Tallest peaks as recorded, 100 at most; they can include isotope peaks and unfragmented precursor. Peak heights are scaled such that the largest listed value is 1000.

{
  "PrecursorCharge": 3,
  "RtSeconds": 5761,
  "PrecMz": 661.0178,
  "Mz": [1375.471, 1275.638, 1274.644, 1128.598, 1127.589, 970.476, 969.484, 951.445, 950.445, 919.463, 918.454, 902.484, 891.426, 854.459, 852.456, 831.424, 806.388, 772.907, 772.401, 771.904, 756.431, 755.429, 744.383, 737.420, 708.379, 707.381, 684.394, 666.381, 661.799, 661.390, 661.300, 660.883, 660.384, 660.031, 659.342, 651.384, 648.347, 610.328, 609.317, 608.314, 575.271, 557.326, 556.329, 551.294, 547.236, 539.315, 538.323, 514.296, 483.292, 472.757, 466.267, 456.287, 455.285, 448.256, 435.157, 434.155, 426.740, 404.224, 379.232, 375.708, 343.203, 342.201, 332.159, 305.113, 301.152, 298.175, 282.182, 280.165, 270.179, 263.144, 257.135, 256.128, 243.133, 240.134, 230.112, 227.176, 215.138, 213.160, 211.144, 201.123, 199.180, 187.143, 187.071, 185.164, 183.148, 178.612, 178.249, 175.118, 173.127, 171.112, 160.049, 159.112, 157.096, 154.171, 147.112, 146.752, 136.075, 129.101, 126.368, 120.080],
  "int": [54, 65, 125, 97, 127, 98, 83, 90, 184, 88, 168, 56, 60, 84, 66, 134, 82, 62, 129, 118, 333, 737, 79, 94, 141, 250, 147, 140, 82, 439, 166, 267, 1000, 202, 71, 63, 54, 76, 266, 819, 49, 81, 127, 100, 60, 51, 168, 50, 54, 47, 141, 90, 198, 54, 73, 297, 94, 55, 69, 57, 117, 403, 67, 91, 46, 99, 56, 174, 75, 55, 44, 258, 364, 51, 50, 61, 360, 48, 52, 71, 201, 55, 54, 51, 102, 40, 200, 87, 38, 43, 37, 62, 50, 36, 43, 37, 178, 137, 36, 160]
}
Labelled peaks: 175.118 y1; 404.224 y3; 551.294 y4; 608.314 y5; 707.381 y6; 854.459 y7; 969.484 y8; 1127.589 b11; 1274.644 b12; 240.134 b2-H2O; 298.175 b5-H2O²⁺; 230.112 int(TGA); 120.080 immonium F; 609.317 y5 isotope; 708.379 y6 isotope; 1128.598 b11 isotope; 1275.638 b12 isotope
Proposed peptides:
* EKILEGLTGADFVGFQTR (prob. 0.90)
Modifications: none | Elemental formula: C89H141N23O28 | Calculated monoisotopic mass: 1980.0316 Da | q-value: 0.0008 | Precursor neutral mass: 1980.032 Da | Residues whose order the peaks leave open: E1-A10, Q16-T17

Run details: Recorded for this sample: organism: Saccharomyces cerevisiae. The protease used was trypsin. The spectra were recorded with HCD fragmentation.